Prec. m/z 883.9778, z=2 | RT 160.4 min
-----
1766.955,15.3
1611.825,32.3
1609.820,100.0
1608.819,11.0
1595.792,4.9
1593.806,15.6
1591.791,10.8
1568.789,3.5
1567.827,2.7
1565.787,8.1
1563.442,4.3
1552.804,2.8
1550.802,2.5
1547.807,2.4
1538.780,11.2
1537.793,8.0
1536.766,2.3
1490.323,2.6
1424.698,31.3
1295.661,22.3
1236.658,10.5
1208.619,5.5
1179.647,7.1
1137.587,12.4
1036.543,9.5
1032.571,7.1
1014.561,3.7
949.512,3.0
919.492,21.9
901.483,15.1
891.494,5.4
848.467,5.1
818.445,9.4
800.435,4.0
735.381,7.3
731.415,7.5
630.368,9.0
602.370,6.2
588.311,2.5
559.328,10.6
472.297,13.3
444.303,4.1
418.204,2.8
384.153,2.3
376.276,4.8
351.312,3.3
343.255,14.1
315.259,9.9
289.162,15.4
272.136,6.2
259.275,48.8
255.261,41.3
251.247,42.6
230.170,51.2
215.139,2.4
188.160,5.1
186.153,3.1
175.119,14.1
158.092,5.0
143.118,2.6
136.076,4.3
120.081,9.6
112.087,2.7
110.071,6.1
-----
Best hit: (tmt)-LESATSTIFGLENR
ID confidence: very high
Also possible: nothing close
Modified residues: a TMT 6/10/11-plex tag on the N-terminus
Elemental formula: C74[13C]4H128N19[15N]O26
Monoisotopic mass: 1765.9413 Da
Mass error: -0.2 ppm
Explained intensity: 49%
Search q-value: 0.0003
Protein's organism: Mytilus galloprovincialis
Observed mass: 1765.941 Da
Order not shown by the fragments: none
Peak identities:
Imm-R-NH3	112.087
Imm-F	120.081
y1-NH3	158.092
y1	175.119
cleaved tag	230.170
y2-NH3	272.136
y2	289.162
a1	315.259
b1	343.255
y3	418.204
a2	444.303
b2	472.297
b3	559.328
y5	588.311
a4	602.370
b4	630.368
b5	731.415
y6	735.381
b6-H2O	800.435
b6	818.445
y7	848.467
a7	891.494
b7-H2O	901.483
b7	919.492
y8	949.512
b8-H2O	1014.561
b8	1032.571
y9	1036.543
y10	1137.587
b9	1179.647
y11	1208.619
b10	1236.658
y12	1295.661
y13	1424.698
precursor	1766.955

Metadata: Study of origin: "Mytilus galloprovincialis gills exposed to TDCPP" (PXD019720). Species sampled: Mytilus galloprovincialis. Recorded for this sample: run type: fraction series; material: gills; mixed conditions: control, solvent control (acetone) and TDCPP 10 µg/L at 7 and 28 days; extract: high pH reversed-phase peptide fraction; fraction: fraction 5. For digestion, trypsin was used. Acquired on LTQ Orbitrap Elite.